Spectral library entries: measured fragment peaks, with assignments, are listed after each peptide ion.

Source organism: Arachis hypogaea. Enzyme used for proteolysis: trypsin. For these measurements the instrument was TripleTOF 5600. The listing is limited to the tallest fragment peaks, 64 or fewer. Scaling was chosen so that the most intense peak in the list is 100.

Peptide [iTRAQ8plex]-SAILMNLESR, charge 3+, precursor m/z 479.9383
  104.049[9]
  141.097[6]
  145.101[7]
  147.104[5]
  158.089[13]
  169.132[13]
  175.117[25] [y1]
  183.111[5]
  200.139[5]
  201.182[10]
  217.135[9]
  219.188[7]
  228.131[9]
  245.122[11] [y2-NH3]
  246.089[12] [int MN]
  255.087[28]
  255.148[6]
  259.092[16]
  262.149[43] [y2]
  272.168[6]
  305.212[7] [cleaved tag]
  314.151[5]
  356.154[9]
  359.171[9]
  362.235[6]
  374.218[14]
  374.233[32]
  391.190[14] [y3]
  391.202[8]
  392.242[42] [b1]
  417.276[10]
  435.277[9]
  435.293[13] [a2]
  445.255[9]
  445.270[18] [b2-H2O]
  445.289[6]
  462.272[7]
  463.282[95] [b2]
  498.333[8]
  504.280[21] [y4]
  548.375[20] [a3]
  548.394[5]
  575.365[6]
  576.369[100] [b3]
  599.391[6]
  601.284[9]
  601.299[16] [y5-NH3]
  618.289[7]
  618.323[50] [y5]
  618.342[19]
  629.296[6]
  689.446[18] [b4]
  689.469[13]
  700.442[8]
  703.396[7]
  703.419[9]
  732.320[6] [y6-NH3]
  732.364[6]
  749.327[6]
  749.364[55] [y6]
  749.385[26]
  845.429[6] [y7-NH3]
  862.445[10] [y7]
  862.469[19]
P(correct): 99%

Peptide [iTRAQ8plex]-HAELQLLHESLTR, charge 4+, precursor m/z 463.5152
  110.067[100]
  136.071[37]
  141.090[20]
  143.098[25]
  147.105[20]
  153.104[35]
  161.105[21]
  175.114[44]
  189.085[21]
  201.081[18]
  201.178[42]
  203.179[20]
  219.193[34]
  261.970[18]
  304.228[16]
  305.205[20]
  314.167[9]
  317.195[15]
  323.210[11]
  353.188[8]
  362.224[15]
  364.221[12]
  372.195[9]
  376.253[35]
  378.221[16] [b4^2+]
  404.288[8]
  414.267[11]
  418.294[12]
  420.243[9]
  436.254[17]
  442.255[25] [b5^2+]
  442.263[17]
  442.270[22] [b1]
  449.207[9]
  451.310[66]
  451.333[32]
  475.322[11]
  476.280[31] [y4]
  491.274[9]
  521.278[9]
  533.325[8]
  555.319[8]
  562.314[13]
  564.395[14]
  587.310[10] [y5-H2O]
  592.349[15]
  599.277[10]
  604.373[9]
  605.347[25] [y10^2+]
  606.330[11]
  614.367[9] [a3]
  625.300[9]
  642.343[20]
  642.355[10] [b3]
  742.397[33] [y6]
  755.411[10]
  755.451[7]
  772.463[13]
  855.476[22] [y7]
  914.290[11]
  968.585[11]
  985.488[8]
  1059.581[10]
  1239.679[8]
P(correct): 99%

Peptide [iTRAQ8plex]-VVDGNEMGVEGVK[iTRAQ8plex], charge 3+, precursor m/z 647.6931
  104.047[13]
  110.065[13]
  129.097[17]
  136.070[20]
  141.089[14]
  143.096[31]
  145.099[18]
  147.100[13]
  147.109[13]
  157.092[11]
  159.098[14]
  163.109[11]
  175.113[10]
  201.121[9]
  201.167[26]
  201.178[64]
  203.181[20]
  205.183[11]
  219.187[42]
  221.188[17]
  223.195[14]
  229.115[11]
  286.138[11] [int GVE]
  305.204[23]
  376.285[17] [a1]
  404.277[87] [b1]
  419.255[15]
  451.314[100] [y1]
  451.332[28]
  503.348[41] [b2]
  504.323[10]
  530.321[10]
  532.331[10]
  533.331[11]
  548.331[15]
  550.406[9]
  552.363[13]
  607.398[43] [y3]
  607.418[17]
  607.438[13]
  618.373[23] [b3]
  618.391[26]
  618.410[10]
  653.427[14]
  675.407[16] [b4]
  736.436[16]
  736.460[18] [y4]
  736.482[13]
  789.420[14]
  789.455[30] [b5]
  858.456[10]
  890.489[14] [a6]
  890.526[11]
  892.554[23] [y6]
  900.464[12] [b6-H2O]
  918.470[47] [b6]
  918.501[41]
  918.508[13]
  919.526[11]
  988.580[15]
  1106.549[19] [b8]
  1106.571[16]
  1176.613[10]
  1292.722[11]
P(correct): 99%

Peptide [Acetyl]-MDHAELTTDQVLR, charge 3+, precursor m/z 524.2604
  110.067[65]
  136.070[34]
  141.089[21]
  143.099[32]
  145.098[30]
  158.086[18]
  159.093[21]
  161.106[17]
  175.112[40]
  175.121[20] [y1]
  185.080[21]
  188.145[16]
  201.177[71]
  203.178[34]
  205.187[16]
  212.097[20]
  219.190[57]
  221.193[18]
  225.094[16]
  253.086[27]
  259.088[16]
  293.198[20]
  300.144[15]
  305.199[24]
  305.207[49]
  323.219[54]
  387.272[26] [y3]
  404.286[23]
  406.266[15]
  419.262[32]
  426.144[81] [b3]
  433.272[16]
  434.251[42]
  436.248[27]
  451.305[72]
  451.324[87]
  489.341[17]
  497.172[17] [b4]
  497.199[19]
  498.295[15] [y4-NH3]
  505.304[19]
  515.331[29] [y4]
  533.322[16]
  548.375[31]
  550.377[16]
  564.392[15]
  565.285[15]
  565.313[19]
  566.373[18]
  605.392[18]
  618.386[19]
  620.375[15]
  626.229[100] [b5]
  630.356[30] [y5]
  630.388[25]
  645.437[17]
  646.398[16]
  664.370[22]
  692.394[23]
  731.390[19]
  731.417[17] [y6]
  739.294[22] [b6]
  896.411[15]
  896.481[15]
P(correct): 99%